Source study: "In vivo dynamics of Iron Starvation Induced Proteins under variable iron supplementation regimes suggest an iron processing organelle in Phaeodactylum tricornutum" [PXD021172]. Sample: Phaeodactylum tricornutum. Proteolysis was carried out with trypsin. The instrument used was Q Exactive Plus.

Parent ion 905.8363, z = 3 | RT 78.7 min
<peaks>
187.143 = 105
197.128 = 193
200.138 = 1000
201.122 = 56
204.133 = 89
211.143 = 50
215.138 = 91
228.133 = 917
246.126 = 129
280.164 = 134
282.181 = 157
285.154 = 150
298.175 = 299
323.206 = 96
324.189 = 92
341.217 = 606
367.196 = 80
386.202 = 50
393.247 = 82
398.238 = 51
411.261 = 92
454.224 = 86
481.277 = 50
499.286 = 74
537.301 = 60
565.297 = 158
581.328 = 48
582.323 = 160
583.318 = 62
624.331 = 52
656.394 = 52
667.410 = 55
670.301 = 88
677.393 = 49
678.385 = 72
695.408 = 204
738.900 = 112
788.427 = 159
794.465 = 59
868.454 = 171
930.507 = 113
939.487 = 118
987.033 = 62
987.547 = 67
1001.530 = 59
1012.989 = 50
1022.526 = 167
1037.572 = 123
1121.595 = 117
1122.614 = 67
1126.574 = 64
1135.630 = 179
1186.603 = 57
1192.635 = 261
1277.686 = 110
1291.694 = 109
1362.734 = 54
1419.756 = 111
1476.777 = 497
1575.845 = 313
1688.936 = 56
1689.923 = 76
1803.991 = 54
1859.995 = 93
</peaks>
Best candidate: not identified